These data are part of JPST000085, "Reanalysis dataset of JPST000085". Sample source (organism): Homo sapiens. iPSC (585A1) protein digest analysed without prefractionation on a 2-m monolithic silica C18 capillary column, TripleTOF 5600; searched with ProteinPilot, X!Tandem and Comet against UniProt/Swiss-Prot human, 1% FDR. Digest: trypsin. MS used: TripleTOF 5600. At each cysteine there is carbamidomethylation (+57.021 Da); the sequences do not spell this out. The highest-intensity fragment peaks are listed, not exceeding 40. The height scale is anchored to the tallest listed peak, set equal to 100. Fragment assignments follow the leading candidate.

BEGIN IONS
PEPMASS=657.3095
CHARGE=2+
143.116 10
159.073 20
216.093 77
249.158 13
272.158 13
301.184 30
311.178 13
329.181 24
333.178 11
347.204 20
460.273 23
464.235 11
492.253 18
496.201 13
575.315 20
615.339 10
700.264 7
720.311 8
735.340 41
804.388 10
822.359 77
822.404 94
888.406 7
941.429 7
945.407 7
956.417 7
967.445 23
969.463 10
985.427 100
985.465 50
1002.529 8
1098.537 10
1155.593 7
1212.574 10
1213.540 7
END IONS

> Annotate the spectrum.
347.204 y3 +TAR
575.315 y5 +DI
735.340 y6 +C
985.427 y8 +YS
1098.537 y9 +L
1212.574 y11 +GG
329.181 b4
492.253 b5 +Y
967.445 y8-H2O

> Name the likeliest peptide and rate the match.
1. TGGLYSCDITAR, confident

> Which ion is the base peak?
The peak at m/z 985.427 belongs to y8, i.e. the last 8 residues (YSCDITAR), charge 1+.

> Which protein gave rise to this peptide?
Integrin alpha-6 (ITGA6, P23229), residues 80 to 91.

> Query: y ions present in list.
y3, y5, y6, y8, y9 and y11.